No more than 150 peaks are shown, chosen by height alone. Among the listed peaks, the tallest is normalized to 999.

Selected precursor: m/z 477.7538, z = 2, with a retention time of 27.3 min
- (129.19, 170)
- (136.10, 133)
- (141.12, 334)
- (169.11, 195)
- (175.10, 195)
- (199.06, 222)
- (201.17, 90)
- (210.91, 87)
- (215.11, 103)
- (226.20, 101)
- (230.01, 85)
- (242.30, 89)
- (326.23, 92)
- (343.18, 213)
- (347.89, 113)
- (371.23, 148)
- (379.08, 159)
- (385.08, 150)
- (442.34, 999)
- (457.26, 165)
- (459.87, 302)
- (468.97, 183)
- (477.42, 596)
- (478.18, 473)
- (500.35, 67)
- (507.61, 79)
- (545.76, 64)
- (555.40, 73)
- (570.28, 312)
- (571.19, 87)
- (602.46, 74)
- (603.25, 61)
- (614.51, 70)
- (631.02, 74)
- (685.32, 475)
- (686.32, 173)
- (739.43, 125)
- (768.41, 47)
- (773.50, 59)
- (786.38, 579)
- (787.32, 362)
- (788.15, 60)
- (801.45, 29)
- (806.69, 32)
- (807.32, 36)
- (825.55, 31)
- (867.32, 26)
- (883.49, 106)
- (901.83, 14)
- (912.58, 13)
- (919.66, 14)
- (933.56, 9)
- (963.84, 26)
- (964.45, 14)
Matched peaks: 442.34 = y8++ | 786.38 = y7+ | 685.32 = y6+ | 787.32 = y7+ isotope | 141.12 = a2+ | 570.28 = y5+ | 343.18 = y3+ | 175.10 = y1+ | 169.11 = b2+ | 468.97 = p-H2O++ | 686.32 = y6+ isotope | 457.26 = y4+ | 385.08 = b4+ | 883.49 = y8+ | 326.23 = y3-NH3+ | 571.19 = y5+ isotope | 768.41 = y7-H2O+
Putative IDs:
#1 APTDLNPAR [0.99]
Mods: none
Molecular formula: C40H67N13O14
Calculated monoisotopic mass: 953.4930 Da
Share of listed intensity explained: 54%
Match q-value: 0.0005
From protein: DNA-directed RNA polymerase subunit (polr2a, A0A0R4IMS9)
Position in protein: 997-1005
Precursor neutral mass: 953.493 Da

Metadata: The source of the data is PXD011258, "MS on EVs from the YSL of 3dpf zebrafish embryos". Organism(s): Danio rerio. Sample conditions: material: extracellular vesicles. Protease: trypsin. Instrument: LTQ Orbitrap (fragmentation by HCD). Expect fragment mass errors of up to 0.5 m/z.